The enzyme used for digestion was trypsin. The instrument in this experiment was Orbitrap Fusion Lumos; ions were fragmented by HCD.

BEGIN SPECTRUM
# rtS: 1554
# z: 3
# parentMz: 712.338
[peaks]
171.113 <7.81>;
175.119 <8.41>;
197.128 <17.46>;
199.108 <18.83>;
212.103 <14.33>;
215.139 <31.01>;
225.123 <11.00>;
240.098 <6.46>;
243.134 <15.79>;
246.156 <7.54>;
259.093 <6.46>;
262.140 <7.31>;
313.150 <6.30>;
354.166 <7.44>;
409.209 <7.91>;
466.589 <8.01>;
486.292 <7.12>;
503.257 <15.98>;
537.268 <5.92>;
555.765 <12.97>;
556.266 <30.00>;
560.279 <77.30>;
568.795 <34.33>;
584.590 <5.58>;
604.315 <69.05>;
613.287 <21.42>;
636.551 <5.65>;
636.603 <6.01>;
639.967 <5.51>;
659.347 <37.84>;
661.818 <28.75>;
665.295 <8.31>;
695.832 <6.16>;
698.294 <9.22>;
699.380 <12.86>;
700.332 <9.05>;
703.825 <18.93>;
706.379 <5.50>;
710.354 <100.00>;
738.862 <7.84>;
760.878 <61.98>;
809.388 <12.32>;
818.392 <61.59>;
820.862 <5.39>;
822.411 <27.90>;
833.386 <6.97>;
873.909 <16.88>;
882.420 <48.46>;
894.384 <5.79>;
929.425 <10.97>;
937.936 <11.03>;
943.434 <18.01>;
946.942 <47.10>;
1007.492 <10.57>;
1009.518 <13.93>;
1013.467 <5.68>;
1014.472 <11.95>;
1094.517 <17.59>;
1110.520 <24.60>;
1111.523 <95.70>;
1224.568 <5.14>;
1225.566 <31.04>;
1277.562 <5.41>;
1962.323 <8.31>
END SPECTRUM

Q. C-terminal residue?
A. R, arginine.

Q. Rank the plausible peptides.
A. ELEQDTPDAPPRPTSYYR (0.99)

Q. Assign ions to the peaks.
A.
mz,ion
175.12,y1
215.14,a2
225.12,b2-18
243.13,b2
354.17,b3-18
560.28,y9-17^2
568.80,y9^2
604.32,y10^2
698.29,b6-18
710.35,y12^2
760.88,y13^2
818.39,y14^2
873.91,y15-17^2
882.42,y15^2
937.94,y16-18^2
946.94,y16^2
Probable second peptide in the scan: TPNPANQYQFDK [z=2] - b2 199.11, y2 262.14, b3 313.15, y3 409.21, y4 537.27, y5 700.33, y8 1013.47, y9 1110.52, y10 1224.57